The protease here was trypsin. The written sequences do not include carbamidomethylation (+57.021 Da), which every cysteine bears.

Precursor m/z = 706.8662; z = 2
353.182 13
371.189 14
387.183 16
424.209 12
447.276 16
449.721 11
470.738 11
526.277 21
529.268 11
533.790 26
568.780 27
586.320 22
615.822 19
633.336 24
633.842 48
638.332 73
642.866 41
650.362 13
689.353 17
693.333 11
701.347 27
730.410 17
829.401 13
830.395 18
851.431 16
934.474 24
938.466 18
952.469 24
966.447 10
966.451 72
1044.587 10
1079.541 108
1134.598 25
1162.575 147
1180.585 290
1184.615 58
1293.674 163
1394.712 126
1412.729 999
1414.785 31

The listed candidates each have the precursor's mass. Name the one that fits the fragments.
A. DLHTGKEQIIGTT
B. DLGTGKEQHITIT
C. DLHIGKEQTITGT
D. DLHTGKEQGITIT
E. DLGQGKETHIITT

B, namely DLGTGKEQHITIT. Number of matched b and y ions: 2 for A, 9 for B, 3 for C, 6 for D and 6 for E.

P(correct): 99%
Fragment ions: 1412.729 -> precursor | 1180.585 -> b11 | 1293.674 -> b12 | 1162.575 -> b11-H2O | 1079.541 -> b10 | 638.332 -> b12-H2O++ | 966.451 -> b9 | 1184.615 -> y11 | 701.347 -> b7 | 938.466 -> a9 | 387.183 -> b4 | 447.276 -> y4 | 829.401 -> b8